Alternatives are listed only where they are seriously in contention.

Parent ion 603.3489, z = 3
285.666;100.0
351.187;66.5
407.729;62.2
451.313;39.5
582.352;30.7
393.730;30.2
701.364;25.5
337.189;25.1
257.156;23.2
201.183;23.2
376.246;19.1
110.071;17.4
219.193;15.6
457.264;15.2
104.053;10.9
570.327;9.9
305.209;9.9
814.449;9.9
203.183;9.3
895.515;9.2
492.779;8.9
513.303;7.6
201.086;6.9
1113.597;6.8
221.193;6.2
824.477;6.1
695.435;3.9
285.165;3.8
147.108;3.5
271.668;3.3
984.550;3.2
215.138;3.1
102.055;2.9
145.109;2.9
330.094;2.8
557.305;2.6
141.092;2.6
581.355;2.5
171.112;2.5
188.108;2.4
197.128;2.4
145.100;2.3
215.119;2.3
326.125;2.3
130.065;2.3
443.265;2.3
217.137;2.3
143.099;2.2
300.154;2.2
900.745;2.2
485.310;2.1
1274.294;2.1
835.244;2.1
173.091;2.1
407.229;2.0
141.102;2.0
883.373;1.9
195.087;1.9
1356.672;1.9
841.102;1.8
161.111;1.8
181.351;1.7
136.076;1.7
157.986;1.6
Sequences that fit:
1. (itraq8)-AHGMIVAEIMK(itraq8) (near certain)
Theoretical neutral mass: 1807.0310 Da
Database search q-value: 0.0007
Source protein: K Homology domain-containing protein (PCOR1329_LOCUS14599, A0ABN9QVL2)
Residues: 165-175
Precursor neutral mass: 1807.025 Da
Order not fixed by the main ion series: none
Peak identities:
  451.313 y1+
  582.352 y2+
  695.435 y3+
  824.477 y4+
  895.515 y5+
  376.246 b1+
  513.303 b2+
  257.156 b2++
  570.327 b3+
  285.666 b3++
  701.364 b4+
  351.187 b4++
  814.449 b5+
  407.729 b5++
  457.264 b6++
  984.550 b7+
  492.779 b7++
  1113.597 b8+
  557.305 b8++
  485.310 a2+
  171.112 internal-VA
  173.091 internal-AE-CO
  195.087 internal-HG
  201.086 internal-AE
  300.154 internal-VAE
  326.125 internal-HGM
  102.055 imm. E
  104.053 imm. M
  110.071 imm. H
  305.209 tag ion

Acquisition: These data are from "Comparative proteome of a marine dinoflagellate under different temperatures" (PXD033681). The sample under study is from Prorocentrum donghaiense. The study asks how temperature changes the proteome of the marine dinoflagellate Prorocentrum donghaiense. Cultures were acclimated semi-continuously at 19, 22, 25 and 28 °C, and two biological replicates per temperature were combined in one iTRAQ 8-plex set that was fractionated before LC-MS/MS. The sample: material: cells; medium: K medium in filtered seawater (30 psu); itraq mix: 19, 22, 25 and 28 °C, two biological replicates each. The protein sample was treated with trypsin for digestion. The mass spectrometer used was Q Exactive, with HCD as the fragmentation method.